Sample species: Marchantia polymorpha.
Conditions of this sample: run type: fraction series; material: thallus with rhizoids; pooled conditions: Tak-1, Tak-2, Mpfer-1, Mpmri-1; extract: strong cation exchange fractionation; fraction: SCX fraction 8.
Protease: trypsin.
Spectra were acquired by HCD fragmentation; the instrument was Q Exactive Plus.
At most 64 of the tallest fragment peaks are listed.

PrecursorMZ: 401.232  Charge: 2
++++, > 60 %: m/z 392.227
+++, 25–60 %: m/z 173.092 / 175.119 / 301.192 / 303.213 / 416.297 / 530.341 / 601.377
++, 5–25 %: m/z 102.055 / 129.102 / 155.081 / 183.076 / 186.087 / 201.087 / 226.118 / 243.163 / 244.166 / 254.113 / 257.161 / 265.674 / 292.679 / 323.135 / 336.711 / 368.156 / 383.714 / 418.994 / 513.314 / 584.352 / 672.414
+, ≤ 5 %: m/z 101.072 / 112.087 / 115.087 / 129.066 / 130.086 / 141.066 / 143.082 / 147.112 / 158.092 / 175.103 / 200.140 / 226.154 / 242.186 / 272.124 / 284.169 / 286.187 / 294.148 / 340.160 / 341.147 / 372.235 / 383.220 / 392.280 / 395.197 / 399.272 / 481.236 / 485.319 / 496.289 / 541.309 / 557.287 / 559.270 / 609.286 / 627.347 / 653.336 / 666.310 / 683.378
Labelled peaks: a1 at 102.055; imm. R-NH3 at 112.087; int AA-CO at 115.087; int AA at 143.082; y1-NH3 at 158.092; a2 at 173.092; y1 at 175.119; b2-H2O at 183.076; int AN at 186.087; b2 at 201.087; int LK at 242.186; b3-H2O at 254.113; y4-NH3 2+ at 257.161; y4 2+ at 265.674; b3 at 272.124; y2-NH3 at 286.187; y5-NH3 2+ at 292.679; y5 2+ at 301.192; y2 at 303.213; y6 2+ at 336.711; b4-H2O at 368.156; precursor-H2O 2+ at 392.227; y3-NH3 at 399.272; y3 at 416.297; b5-H2O at 481.236; y4-NH3 at 513.314; y4 at 530.341; y5-NH3 at 584.352; y5 at 601.377; b6 at 627.347; y6 at 672.414
Leading candidate: EAANLKR 99%
Mods: none
Monoisotopic mass: 800.4505 Da
Matched intensity: 78%
Backbone bonds with an ion: 6 of 6
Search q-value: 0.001
Observed mass: 800.449 Da
Order not fixed by the main ion series: none